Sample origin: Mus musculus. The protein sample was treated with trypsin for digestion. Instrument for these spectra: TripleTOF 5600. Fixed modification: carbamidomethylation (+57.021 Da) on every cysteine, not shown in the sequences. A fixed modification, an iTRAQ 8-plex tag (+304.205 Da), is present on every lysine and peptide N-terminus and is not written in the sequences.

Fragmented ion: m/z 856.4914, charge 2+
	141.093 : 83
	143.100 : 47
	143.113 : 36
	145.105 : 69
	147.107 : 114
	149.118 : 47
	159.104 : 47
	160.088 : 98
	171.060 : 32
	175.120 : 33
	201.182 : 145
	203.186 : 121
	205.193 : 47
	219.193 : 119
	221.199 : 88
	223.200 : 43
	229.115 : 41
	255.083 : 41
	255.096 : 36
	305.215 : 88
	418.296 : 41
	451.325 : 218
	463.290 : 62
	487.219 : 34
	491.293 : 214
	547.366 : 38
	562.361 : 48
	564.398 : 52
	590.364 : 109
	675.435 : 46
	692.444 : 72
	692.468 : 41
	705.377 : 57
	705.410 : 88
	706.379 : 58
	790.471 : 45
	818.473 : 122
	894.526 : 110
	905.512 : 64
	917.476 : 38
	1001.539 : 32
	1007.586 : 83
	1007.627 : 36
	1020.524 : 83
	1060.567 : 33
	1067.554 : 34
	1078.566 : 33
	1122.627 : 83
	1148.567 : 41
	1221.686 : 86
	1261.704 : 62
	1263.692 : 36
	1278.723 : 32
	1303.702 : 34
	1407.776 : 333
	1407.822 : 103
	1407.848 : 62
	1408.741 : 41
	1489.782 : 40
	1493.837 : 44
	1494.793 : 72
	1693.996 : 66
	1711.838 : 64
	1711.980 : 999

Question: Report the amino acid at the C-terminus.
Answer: Lysine, i.e. K.

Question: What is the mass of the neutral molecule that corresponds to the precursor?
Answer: 1710.968 Da, obtained as 2 × (m/z − 1.00728).

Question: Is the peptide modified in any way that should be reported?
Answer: Nope.

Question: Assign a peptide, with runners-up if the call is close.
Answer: WVDISDQLK
Conf.: 99%

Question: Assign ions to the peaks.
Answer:
451.33: y1
564.40: y2
692.47: y3
894.53: y5
1007.59: y6
1122.63: y7
1221.69: y8
491.29: b1
590.36: b2
705.38: b3
818.47: b4
905.51: b5
1020.52: b6
1148.57: b7
547.37: y2-NH3
675.44: y3-NH3
790.47: y4-NH3
463.29: a1
562.36: a2
1711.98: precursor

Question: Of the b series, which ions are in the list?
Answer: b1, b2, b3, b4, b5, b6 and b7.

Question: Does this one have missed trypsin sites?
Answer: There are none.